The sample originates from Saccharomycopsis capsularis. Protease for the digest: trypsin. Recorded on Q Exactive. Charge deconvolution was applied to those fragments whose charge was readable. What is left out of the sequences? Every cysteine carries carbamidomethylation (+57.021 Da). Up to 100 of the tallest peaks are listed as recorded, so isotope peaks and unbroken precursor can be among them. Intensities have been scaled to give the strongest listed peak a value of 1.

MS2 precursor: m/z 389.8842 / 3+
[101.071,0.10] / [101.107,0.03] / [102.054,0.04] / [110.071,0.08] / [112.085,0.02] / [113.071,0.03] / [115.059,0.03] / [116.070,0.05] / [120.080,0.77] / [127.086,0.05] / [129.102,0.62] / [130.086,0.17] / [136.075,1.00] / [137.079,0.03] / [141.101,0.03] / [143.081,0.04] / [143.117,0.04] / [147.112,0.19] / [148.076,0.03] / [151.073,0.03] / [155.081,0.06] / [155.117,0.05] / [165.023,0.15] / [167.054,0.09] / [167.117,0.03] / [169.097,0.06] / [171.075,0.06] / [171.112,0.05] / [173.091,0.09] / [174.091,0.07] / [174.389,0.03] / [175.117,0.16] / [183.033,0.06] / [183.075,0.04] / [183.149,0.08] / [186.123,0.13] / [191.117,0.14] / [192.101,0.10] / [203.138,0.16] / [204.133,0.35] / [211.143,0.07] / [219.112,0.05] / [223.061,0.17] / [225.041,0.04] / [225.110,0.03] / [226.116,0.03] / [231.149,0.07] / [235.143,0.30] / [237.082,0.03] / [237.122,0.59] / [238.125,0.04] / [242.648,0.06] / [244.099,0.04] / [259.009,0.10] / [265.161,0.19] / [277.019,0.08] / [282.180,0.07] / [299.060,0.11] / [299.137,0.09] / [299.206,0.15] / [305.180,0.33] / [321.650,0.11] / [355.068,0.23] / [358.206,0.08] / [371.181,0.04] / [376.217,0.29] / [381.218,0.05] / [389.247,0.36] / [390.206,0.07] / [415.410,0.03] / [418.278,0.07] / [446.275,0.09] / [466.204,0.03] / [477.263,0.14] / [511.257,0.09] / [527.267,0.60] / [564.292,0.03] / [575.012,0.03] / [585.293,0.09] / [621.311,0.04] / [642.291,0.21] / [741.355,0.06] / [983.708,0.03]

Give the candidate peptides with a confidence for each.
KVAFTGSTATGK
Match probability: 99%

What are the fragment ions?
147.11: y1
204.13: y2
305.18: y3
376.22: y4
477.26: y5
564.29: y6
621.31: y7
299.21: b3
446.28: b4
129.10: y1-18
130.09: y1-17
186.12: y2-18
358.21: y4-18
211.14: b2-17
282.18: b3-17
141.10: b3-18^2+
265.16: b5-18^2+
101.11: a1
418.28: a4
120.08: immonium F

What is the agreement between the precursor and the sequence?
The calculated m/z equals 389.8838; accordingly, the error equals +1.1 ppm.

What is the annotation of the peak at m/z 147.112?
m/z 147.112 is assigned as y1, that is, the last residue (K), charge 1+.